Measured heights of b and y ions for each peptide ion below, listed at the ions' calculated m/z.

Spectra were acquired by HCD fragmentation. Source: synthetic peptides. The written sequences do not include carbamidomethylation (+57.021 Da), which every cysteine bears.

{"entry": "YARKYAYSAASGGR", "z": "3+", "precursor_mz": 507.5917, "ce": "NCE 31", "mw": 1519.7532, "mass": [175.119,188.601,224.119,232.140,235.108,289.162,303.154,341.687,376.194,377.206,384.685,391.209,447.231,458.737,502.253,518.268,537.772,573.291,605.300,616.807,643.834,679.352,682.367,753.404,768.363,839.401,916.468,1003.500], "abundance": [70,10,10,20,100,190,20,70,680,210,20,30,1000,260,240,710,140,30,870,10,20,40,120,230,140,40,90,20], "assignment": ["y(1)","y(4)++","y(5)++","y(2)","b(2)","y(3)","y(7)++","b(5)++","y(4)","b(6)++","y(8)++","b(3)","y(5)","b(7)++","b(8)++","y(6)","b(9)++","b(10)++","y(7)","b(11)++","y(12)++","y(13)++","b(5)","b(6)","y(8)","y(9)","b(7)","b(8)"]}

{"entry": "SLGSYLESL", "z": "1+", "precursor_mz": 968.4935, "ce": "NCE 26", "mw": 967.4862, "mass": [132.102,201.123,219.134,258.145,345.177,348.177,461.261,508.240,621.324,624.324,750.367,768.377,837.399], "abundance": [40,60,120,70,120,90,220,430,510,220,1000,210,360], "assignment": ["y(1)","b(2)","y(2)","b(3)","b(4)","y(3)","y(4)","b(5)","b(6)","y(5)","b(7)","y(7)","b(8)"]}

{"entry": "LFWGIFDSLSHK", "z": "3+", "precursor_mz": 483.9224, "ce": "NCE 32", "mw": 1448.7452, "mass": [147.113,242.648,261.160,284.172,286.164,343.677,371.204,417.211,447.239,473.753,484.288,502.264,504.261,571.320,595.304,617.345,668.838,686.347,833.415,946.499,1003.521,1189.600], "abundance": [90,10,270,290,60,30,390,170,30,60,170,130,250,510,150,40,20,590,1000,190,740,20], "assignment": ["y(1)","y(4)++","b(2)","y(2)","y(5)++","y(6)++","y(3)","y(7)++","b(3)","y(8)++","y(4)","y(9)++","b(4)","y(5)","y(10)++","b(5)","y(11)++","y(6)","y(7)","y(8)","y(9)","y(10)"]}

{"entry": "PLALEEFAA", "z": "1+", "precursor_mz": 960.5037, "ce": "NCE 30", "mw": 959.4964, "mass": [211.144,282.181,308.160,395.265,524.308,653.350,800.419,871.456], "abundance": [300,1000,30,340,360,440,180,70], "assignment": ["b(2)","b(3)","y(3)","b(4)","b(5)","b(6)","b(7)","b(8)"]}

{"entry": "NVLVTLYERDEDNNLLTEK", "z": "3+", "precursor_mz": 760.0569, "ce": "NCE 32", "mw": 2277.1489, "mass": [147.113,214.119,276.155,327.203,377.203,426.271,490.287,603.371,673.831,717.414,724.357,738.352,819.884,831.457,876.426,926.950,946.484,976.484,1033.026,1075.527,1082.560,1190.554,1332.679,1638.761], "abundance": [215,946,204,581,473,43,215,75,32,21,21,43,226,161,151,764,21,667,1000,32,32,32,65,21], "assignment": ["y(1)","b(2)","y(2)","b(3)","y(3)","b(4)","y(4)","y(5)","y(11)++","y(6)","b(12)++","y(12)++","y(13)++","y(7)","y(14)++","y(15)++","y(8)","y(16)++","y(17)++","y(9)","y(18)++","y(10)","b(11)","y(13)"]}

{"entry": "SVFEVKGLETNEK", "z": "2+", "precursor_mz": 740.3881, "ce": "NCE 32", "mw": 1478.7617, "mass": [147.113,187.108,276.155,334.176,390.198,459.748,463.219,491.246,509.282,562.287,573.804,620.289,647.338,667.335,696.872,733.373,747.404,790.394,860.488,918.489,989.530,1017.557,1090.578,1146.600,1204.621,1293.668,1333.663], "abundance": [200,460,120,370,110,100,540,270,130,90,60,180,630,10,40,110,70,1000,50,750,50,370,20,230,20,220,30], "assignment": ["y(1)","b(2)","y(2)","b(3)","y(3)","y(8)++","b(4)","y(4)","y(9)++","b(5)","y(10)++","y(5)","y(11)++","b(12)++","y(12)++","y(6)","b(7)","y(7)","b(8)","y(8)","b(9)","y(9)","b(10)","y(10)","b(11)","y(11)","b(12)"]}

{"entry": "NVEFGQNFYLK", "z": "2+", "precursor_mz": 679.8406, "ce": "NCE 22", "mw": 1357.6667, "mass": [147.113,214.119,260.197,343.161,423.260,435.229,490.230,508.764,547.251,570.329,573.285,622.819,675.310,684.372,789.353,812.430,869.452,936.421,1016.520,1099.484,1145.563,1212.568], "abundance": [100,700,60,390,70,10,90,20,20,40,100,70,20,80,10,50,410,20,630,20,1000,30], "assignment": ["y(1)","b(2)","y(2)","b(3)","y(3)","y(7)++","b(4)","y(8)++","b(5)","y(4)","y(9)++","y(10)++","b(6)","y(5)","b(7)","y(6)","y(7)","b(8)","y(8)","b(9)","y(9)","b(10)"]}

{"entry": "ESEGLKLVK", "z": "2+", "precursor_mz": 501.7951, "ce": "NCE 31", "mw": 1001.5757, "mass": [147.113,217.082,246.181,329.237,359.265,393.758,437.274,487.360,600.444,644.325,657.466,757.409,786.508,856.477,873.540], "abundance": [1000,190,300,200,250,140,520,410,90,30,780,150,410,160,200], "assignment": ["y(1)","b(2)","y(2)","y(6)++","y(3)","y(7)++","y(8)++","y(4)","y(5)","b(6)","y(6)","b(7)","y(7)","b(8)","y(8)"]}